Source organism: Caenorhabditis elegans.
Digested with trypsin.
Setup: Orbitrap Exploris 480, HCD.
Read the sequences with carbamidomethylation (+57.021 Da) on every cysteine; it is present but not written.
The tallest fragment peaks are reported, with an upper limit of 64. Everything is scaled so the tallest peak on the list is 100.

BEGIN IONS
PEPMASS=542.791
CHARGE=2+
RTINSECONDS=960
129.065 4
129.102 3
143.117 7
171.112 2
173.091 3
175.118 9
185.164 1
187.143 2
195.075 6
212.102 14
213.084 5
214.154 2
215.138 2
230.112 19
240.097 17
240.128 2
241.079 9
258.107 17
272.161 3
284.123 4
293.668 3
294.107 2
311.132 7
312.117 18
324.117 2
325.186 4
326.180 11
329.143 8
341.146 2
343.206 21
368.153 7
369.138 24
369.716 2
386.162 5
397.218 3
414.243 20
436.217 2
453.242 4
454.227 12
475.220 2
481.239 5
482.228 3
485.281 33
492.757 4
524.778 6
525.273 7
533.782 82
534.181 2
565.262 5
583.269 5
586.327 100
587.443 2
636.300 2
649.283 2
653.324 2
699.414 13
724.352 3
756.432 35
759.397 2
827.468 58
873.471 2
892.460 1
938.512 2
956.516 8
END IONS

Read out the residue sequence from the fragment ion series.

The uncharged mass of the precursor at m/z 542.791 (2+) is 1083.567 Da.

y ions: C-terminus first, starting mass water plus a proton (19.018):
y1 175.118: +156.100 = R
y3 343.206: +168.088 = a gap that could be A + P
y4 414.243: +71.037 = A
y5 485.281: +71.038 = A
y6 586.327: +101.046 = T
y7 699.414: +113.087 = L/I
y8 756.432: +57.018 = G
y9 827.468: +71.036 = A
y10 956.516: +129.048 = E
Whole peptide (MH+) minus the last y ion: 128.06 = Q

Series: b; read from: N-terminus; start: a proton (1.007):
b2 258.107: +257.100 = a gap that could be A + W, or C(+57.02) + P, or E + Q
b3 329.143: +71.036 = A
b4 386.162: +57.019 = G

Sequence with mass gaps: QEAGLTAA<168.088>R. I and L are not distinguished.

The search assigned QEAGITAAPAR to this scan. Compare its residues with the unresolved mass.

PA weighs 168.090, for the gap of 168.088.
Total: 1083.567 Da calculated, 1083.567 Da from the precursor.

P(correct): 99%
Annotation: 129.065 [int(AG)], 143.117 [int(GI-CO)], 171.112 [int(GI)], 173.091 [int(TA)], 175.118 [y1], 187.143 [int(IT-CO)], 215.138 [int(IT)], 230.112 [a2], 240.097 [b2-H2O], 241.079 [b2-NH3], 258.107 [b2], 272.161 [int(GIT)], 293.668 [y6(2+)], 311.132 [b3-H2O], 312.117 [b3-NH3], 326.180 [y3-NH3], 329.143 [b3], 343.206 [y3], 368.153 [b4-H2O], 369.138 [b4-NH3], 369.716 [y8-H2O(2+)], 386.162 [b4], 397.218 [y4-NH3], 414.243 [y4], 481.239 [b5-H2O], 485.281 [y5], 533.782 [p-H2O(2+)], 583.269 [b6-NH3], 586.327 [y6], 653.324 [b7-H2O], 699.414 [y7], 724.352 [b8-H2O], 756.432 [y8], 827.468 [y9], 956.516 [y10]